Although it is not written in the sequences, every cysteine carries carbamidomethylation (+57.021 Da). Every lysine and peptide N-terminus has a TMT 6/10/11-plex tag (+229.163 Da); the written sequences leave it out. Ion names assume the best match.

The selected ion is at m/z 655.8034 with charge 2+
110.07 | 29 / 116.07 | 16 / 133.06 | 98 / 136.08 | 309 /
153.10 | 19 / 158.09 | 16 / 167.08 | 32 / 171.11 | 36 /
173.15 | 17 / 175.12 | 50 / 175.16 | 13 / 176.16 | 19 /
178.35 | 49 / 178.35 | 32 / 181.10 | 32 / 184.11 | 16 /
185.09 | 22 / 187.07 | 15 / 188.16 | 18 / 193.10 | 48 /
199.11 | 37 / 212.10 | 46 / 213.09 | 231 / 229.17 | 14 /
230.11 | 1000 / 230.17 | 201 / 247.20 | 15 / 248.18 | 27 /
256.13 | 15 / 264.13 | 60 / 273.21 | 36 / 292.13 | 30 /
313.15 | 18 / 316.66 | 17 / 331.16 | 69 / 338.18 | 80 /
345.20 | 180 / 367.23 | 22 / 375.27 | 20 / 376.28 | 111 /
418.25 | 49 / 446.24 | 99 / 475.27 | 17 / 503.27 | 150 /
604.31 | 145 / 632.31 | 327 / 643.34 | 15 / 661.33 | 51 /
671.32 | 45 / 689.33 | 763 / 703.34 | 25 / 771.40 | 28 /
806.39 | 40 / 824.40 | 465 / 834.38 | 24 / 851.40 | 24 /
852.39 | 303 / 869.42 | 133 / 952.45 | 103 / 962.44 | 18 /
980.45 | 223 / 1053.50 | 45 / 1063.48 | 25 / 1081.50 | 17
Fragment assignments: [(133.06, "y1"), (230.11, "y2"), (331.16, "y3"), (345.20, "b1"), (446.24, "b2"), (503.27, "b3"), (632.31, "b4"), (689.33, "b5"), (852.39, "b6"), (980.45, "b7"), (1081.50, "b8"), (212.10, "y2-18"), (213.09, "y2-17"), (313.15, "y3-18"), (671.32, "b5-18"), (834.38, "b6-18"), (962.44, "b7-18"), (1063.48, "b8-18"), (418.25, "a2"), (475.27, "a3"), (604.31, "a4"), (661.33, "a5"), (824.40, "a6"), (952.45, "a7"), (1053.50, "a8"), (171.11, "int. TP-28"), (181.10, "int. TP-18"), (187.07, "int. GE"), (199.11, "int. TP"), (264.13, "int. YQ-28"), (292.13, "int. YQ"), (136.08, "immonium Y"), (230.17, "whole tag")]
Peptide matches:
  DTGEGYQTPN [0.99]
Formula: C52[13C]4H84N13[15N]O22
Calculated monoisotopic mass: 1309.5989 Da
Mass error: -5.1 ppm
Protein's organism: Homo sapiens
Neutral mass: 1309.592 Da
Cleavage: one end was not made by the enzyme
Residues the ladder does not order: none

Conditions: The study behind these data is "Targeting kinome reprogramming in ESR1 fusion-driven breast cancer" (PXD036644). Species in the dataset: Homo sapiens and Mus musculus. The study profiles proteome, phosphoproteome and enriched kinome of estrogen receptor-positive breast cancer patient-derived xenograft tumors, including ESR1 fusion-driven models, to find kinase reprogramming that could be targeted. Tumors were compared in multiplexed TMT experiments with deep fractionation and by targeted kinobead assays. Experimental condition: material: patient-derived xenograft tumor; clinical group: ER-positive breast cancer; fraction: 04. The digest was prepared with trypsin. Run on LTQ Orbitrap, fragmented with HCD.